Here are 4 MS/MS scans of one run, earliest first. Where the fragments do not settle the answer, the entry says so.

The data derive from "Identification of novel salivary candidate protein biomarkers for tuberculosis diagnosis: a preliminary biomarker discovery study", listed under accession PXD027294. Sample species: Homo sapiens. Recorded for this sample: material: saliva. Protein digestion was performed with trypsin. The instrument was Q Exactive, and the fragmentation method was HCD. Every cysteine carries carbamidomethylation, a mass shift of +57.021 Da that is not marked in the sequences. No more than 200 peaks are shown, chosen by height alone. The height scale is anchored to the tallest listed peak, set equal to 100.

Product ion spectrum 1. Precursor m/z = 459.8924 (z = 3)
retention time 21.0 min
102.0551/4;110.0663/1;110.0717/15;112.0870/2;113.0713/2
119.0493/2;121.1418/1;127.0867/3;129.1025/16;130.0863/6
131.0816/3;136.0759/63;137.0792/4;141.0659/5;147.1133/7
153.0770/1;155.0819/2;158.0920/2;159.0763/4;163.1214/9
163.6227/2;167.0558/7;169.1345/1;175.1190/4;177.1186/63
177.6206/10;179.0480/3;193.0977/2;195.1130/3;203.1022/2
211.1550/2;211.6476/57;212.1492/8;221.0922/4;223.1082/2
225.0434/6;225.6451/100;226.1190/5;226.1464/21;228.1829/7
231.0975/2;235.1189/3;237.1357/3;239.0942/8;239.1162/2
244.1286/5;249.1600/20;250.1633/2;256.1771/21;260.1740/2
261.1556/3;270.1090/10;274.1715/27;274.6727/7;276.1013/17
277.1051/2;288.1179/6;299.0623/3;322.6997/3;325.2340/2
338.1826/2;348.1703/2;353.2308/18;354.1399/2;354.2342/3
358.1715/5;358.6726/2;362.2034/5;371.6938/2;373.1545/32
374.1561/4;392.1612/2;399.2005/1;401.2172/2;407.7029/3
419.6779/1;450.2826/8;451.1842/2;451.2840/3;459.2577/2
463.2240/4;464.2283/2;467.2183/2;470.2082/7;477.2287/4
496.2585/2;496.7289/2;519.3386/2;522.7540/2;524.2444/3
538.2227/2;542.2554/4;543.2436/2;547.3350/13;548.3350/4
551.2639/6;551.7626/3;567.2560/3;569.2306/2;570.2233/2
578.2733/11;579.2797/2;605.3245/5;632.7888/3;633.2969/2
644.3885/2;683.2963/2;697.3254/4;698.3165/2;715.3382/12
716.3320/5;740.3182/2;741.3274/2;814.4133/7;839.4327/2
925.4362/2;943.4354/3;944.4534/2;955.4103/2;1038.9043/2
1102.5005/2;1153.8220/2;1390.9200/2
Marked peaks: 147.1133 y_1 +K, 261.1556 y_2 +N, 131.0816 y_2(2+), 362.2034 y_3 +T, 477.2287 y_4 +D, 239.1162 y_4(2+), 578.2733 y_5 +T, 715.3382 y_6 +H, 358.1715 y_6(2+), 814.4133 y_7 +V, 407.7029 y_7(2+), 943.4354 y_8 +E, 522.7540 y_9(2+) +T, 551.2639 y_10(2+) +G, 632.7888 y_11(2+) +Y, 129.1025 y_1-H2O, 130.0863 y_1-NH3, 244.1286 y_2-NH3, 697.3254 y_6-H2O, 698.3165 y_6-NH3, 399.2005 y_7-NH3(2+), 925.4362 y_8-H2O, 463.2240 y_8-H2O(2+), 542.2554 y_10-H2O(2+), 249.1600 a_2, 270.1090 GTE-H2O internal, 288.1179 GTE internal, 338.1826 VHT internal, 354.1399 HTD internal, 451.1842 YGTE internal, 102.0551 immonium E, 110.0717 immonium H, 136.0759 immonium Y, 137.0792 immonium Y iso1, 250.1633 a_2 iso1, 358.6726 y_6(2+) iso1, 551.7626 y_10(2+) iso1, 579.2797 y_5 iso1
Peptide: LYGTEVHTDTNK, probability 99%

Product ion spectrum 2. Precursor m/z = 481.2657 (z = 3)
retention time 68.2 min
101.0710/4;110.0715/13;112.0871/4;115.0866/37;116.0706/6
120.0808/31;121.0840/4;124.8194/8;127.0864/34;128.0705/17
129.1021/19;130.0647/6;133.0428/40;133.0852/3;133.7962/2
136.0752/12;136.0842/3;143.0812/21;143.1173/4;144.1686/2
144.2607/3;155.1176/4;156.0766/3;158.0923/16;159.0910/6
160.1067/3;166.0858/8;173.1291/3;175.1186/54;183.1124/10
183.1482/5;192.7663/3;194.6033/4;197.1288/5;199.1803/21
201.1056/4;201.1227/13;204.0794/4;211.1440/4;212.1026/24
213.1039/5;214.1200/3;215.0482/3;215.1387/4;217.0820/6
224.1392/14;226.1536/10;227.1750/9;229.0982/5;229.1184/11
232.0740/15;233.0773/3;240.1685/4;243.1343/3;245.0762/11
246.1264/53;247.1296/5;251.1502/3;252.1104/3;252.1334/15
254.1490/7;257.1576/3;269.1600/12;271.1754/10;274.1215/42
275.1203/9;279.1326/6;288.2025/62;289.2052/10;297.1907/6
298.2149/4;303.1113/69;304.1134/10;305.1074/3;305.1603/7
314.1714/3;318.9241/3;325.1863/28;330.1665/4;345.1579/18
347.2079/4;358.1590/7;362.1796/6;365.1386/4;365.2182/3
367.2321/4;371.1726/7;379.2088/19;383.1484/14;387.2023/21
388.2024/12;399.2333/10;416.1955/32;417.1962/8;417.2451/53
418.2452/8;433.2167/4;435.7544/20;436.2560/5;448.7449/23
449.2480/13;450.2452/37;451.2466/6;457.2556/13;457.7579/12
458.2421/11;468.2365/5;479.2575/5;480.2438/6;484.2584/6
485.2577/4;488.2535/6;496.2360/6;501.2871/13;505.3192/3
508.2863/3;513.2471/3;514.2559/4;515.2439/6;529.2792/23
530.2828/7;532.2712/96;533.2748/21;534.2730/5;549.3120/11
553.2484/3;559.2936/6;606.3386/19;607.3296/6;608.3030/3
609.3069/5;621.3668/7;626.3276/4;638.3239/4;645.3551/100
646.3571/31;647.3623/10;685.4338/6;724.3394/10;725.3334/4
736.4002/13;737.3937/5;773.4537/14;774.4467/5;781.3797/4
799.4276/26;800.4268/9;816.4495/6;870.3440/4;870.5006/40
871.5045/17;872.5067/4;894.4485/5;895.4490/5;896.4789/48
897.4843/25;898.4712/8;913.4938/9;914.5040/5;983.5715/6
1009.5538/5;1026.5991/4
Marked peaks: 175.1186 y_1 +R, 288.2025 y_2 +L, 417.2451 y_3 +E, 532.2712 y_4 +D, 645.3551 y_5 +L, 816.4495 y_6 +K(carb), 457.2556 y_7(2+) +P, 1026.5991 y_8 +L, 143.0812 b_2 +AA, 303.1113 b_3 +C, 416.1955 b_4 +L, 529.2792 b_5 +L, 626.3276 b_6 +P, 158.0923 y_1-NH3, 271.1754 y_2-NH3, 399.2333 y_3-H2O, 514.2559 y_4-H2O, 515.2439 y_4-NH3, 799.4276 y_6-NH3, 896.4789 y_7-NH3, 448.7449 y_7-NH3(2+), 115.0866 a_2, 388.2024 a_4, 501.2871 a_5, 183.1482 LP-CO internal, 199.1803 LL-CO internal, 201.1227 LD-CO internal, 204.0794 AC-CO internal, 211.1440 LP internal, 215.1387 EL-CO internal, 217.0820 DE-CO internal, 227.1750 LL internal, 229.1184 LD internal, 232.0740 AC internal, 243.1343 EL internal, 245.0762 DE internal, 246.1264 CL-CO internal, 269.1600 PK(carb) internal, 274.1215 CL internal, 345.1579 ACL internal, 358.1590 LDE internal, 387.2023 CLL internal, 458.2421 ACLL internal, 484.2584 CLLP internal, 112.0871 immonium R-NH3, 133.0428 immonium C(cam), 233.0773 AC internal iso1, 247.1296 CL-CO internal iso1, 289.2052 y_2 iso1, 304.1134 b_3 iso1, 417.1962 b_4 iso1, 418.2452 y_3 iso1, 449.2480 y_7-NH3(2+) iso1, 457.7579 y_7(2+) iso1, 485.2577 CLLP internal iso1, 530.2828 b_5 iso1, 533.2748 y_4 iso1, 534.2730 y_4 iso2, 646.3571 y_5 iso1, 647.3623 y_5 iso2, 800.4268 y_6-NH3 iso1, 897.4843 y_7-NH3 iso1
Peptide: AACLLPK(carb)LDELR, probability 90%

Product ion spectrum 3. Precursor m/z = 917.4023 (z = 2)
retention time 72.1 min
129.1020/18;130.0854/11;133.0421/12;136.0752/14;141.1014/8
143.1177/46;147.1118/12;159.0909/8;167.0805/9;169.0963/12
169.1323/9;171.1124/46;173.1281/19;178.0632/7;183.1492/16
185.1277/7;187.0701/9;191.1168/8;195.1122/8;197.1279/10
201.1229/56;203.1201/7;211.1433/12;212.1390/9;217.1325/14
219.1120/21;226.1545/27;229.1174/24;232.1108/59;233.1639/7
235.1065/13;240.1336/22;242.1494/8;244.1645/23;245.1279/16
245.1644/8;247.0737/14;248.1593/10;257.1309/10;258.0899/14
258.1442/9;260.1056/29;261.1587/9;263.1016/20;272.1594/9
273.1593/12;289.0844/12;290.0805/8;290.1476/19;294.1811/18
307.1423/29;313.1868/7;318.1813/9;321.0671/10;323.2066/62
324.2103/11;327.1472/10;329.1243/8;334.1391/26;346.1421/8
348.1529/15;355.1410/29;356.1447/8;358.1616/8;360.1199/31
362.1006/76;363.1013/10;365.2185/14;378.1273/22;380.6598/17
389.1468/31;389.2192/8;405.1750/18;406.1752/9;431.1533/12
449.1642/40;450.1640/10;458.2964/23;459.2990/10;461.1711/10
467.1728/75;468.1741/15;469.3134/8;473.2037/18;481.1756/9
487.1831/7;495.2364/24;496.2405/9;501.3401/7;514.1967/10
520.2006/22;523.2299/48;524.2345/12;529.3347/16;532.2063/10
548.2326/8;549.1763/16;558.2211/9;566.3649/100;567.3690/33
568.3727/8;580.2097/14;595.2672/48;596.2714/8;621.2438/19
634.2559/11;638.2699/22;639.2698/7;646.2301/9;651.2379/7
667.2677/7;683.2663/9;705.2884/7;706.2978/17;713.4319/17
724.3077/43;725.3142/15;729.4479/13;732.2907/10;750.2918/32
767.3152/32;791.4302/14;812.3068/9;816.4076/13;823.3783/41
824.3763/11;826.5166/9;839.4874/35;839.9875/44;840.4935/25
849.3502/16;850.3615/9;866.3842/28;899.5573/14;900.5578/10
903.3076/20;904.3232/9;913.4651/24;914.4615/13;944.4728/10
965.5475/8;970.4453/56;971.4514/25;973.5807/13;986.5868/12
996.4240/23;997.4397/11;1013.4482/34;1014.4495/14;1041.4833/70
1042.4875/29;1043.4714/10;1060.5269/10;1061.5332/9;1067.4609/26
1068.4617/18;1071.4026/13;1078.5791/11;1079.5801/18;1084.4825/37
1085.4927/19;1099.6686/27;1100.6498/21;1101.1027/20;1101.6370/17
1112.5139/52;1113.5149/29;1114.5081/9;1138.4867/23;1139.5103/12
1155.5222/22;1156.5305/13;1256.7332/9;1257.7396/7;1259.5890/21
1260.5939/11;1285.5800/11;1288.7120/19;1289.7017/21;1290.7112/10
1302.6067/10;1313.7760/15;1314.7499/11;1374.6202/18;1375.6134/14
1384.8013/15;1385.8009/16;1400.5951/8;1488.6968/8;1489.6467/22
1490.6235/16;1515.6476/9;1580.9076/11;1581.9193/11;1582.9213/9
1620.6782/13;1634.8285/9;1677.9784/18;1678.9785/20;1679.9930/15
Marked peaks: -
Peptide: not identified

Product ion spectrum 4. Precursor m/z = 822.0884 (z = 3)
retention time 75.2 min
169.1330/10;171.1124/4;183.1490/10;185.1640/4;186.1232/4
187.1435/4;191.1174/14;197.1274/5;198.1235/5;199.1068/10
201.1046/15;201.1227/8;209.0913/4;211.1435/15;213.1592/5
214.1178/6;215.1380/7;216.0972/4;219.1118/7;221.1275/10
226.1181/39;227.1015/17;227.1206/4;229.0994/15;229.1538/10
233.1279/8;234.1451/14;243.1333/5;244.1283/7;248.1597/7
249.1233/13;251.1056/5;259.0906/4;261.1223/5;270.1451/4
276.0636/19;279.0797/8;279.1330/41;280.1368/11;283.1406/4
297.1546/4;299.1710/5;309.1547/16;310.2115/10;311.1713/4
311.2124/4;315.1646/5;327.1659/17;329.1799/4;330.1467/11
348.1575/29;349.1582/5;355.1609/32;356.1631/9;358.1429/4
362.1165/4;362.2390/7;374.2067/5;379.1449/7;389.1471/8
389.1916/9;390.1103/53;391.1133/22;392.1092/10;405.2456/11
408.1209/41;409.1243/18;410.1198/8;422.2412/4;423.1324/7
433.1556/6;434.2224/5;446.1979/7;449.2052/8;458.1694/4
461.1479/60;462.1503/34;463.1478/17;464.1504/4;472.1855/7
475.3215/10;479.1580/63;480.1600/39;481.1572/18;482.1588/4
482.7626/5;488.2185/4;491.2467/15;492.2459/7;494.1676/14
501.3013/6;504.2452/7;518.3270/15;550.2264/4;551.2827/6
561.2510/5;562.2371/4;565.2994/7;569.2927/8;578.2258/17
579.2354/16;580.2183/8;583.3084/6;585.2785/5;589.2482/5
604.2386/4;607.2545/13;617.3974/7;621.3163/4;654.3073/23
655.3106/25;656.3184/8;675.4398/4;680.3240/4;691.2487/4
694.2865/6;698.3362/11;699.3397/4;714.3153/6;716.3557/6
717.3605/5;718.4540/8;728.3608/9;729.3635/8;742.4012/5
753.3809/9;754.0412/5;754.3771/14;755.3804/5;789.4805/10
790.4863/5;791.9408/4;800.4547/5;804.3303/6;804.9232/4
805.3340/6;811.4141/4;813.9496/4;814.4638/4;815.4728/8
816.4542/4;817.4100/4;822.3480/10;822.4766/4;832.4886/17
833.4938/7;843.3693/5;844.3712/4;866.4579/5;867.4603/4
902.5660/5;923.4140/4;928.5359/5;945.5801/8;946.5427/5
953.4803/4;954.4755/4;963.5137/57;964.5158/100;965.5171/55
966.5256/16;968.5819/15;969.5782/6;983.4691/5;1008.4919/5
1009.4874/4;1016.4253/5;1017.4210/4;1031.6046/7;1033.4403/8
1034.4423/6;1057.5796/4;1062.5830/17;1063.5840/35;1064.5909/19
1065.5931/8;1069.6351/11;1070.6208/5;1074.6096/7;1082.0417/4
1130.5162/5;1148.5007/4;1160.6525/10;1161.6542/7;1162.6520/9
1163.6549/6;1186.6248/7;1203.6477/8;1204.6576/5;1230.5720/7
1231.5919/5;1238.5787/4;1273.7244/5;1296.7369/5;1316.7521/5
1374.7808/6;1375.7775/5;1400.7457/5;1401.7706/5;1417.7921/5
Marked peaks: 234.1451 y_2 +SK, 405.2456 y_3 +K(carb), 518.3270 y_4 +L, 617.3974 y_5 +V, 718.4540 y_6 +T, 832.4886 y_7 +N, 945.5801 y_8 +L, 1074.6096 y_9 +E, 1203.6477 y_10 +E, 1316.7521 y_11 +L, 1417.7921 y_12 +T, 219.1118 b_2 +AF, 379.1449 b_3 +C, 494.1676 b_4 +D, 607.2545 b_5 +L, 694.2865 b_6 +S, 1148.5007 b_10, 501.3013 y_4-NH3, 814.4638 y_7-H2O, 815.4728 y_7-NH3, 928.5359 y_8-NH3, 1057.5796 y_9-NH3, 1186.6248 y_10-NH3, 1400.7457 y_12-NH3, 201.1046 b_2-H2O, 589.2482 b_5-H2O, 804.3303 b_7-H2O, 191.1174 a_2, 805.3340 b_7-H2O iso1, 833.4938 y_7 iso1, 1204.6576 y_10 iso1
Peptide: AFCDLSQPQTLEELNTVLK(carb)SK, probability 35%